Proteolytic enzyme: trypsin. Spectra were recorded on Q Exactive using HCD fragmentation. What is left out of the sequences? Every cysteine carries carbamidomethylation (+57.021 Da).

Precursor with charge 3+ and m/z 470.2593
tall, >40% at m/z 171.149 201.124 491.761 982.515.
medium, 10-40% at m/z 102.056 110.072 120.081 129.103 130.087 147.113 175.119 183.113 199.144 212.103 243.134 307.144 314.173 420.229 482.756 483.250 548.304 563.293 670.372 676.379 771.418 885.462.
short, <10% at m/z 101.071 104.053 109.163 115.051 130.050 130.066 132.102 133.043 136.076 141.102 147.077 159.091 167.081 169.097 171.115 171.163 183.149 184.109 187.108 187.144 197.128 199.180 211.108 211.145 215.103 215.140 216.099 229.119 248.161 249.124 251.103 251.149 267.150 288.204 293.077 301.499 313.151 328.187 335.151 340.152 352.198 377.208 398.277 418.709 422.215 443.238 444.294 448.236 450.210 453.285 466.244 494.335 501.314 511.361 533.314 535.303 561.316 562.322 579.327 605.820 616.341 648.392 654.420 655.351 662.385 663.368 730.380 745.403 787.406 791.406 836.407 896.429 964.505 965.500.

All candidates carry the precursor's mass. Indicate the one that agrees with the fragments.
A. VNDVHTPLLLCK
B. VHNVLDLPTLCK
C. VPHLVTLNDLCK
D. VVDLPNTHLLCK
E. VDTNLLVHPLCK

Final answer: D, VVDLPNTHLLCK. Matched ions (b and y): 5 for A, 4 for B, 5 for C, 15 for D and 6 for E.

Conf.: secure
Assigned peaks: 171.149 a2 | 491.761 y8^2 | 201.124 DL-CO internal | 982.515 y8 | 199.144 b2 | 307.144 y2 | 147.113 y1 | 885.462 y7 | 129.103 y1-H2O | 771.418 y6 | 563.293 PNTHL internal | 483.250 y8-NH3^2 | 212.103 PN internal | 548.304 y9^2 | 482.756 y8-H2O^2 | 676.379 PNTHLL internal | 130.087 y1-NH3 | 110.072 immonium H | 670.372 y5 | 314.173 b3 | 420.229 y3 | 215.103 VD internal | 533.314 y4 | 229.119 DL internal | 313.151 PNT internal | 450.210 PNTH internal | 605.820 y10^2 | 443.238 y7^2 | 251.149 HL internal | 133.043 immonium C(cam) | 964.505 y8-H2O | 184.109 PN-CO internal | 216.099 NT internal | 183.149 LP-CO internal | 655.351 y11^2 | 187.108 VD-CO internal | 328.187 VDL internal | 466.244 NTHL internal | 377.208 y6-H2O^2 | 211.145 LP internal | 352.198 THL internal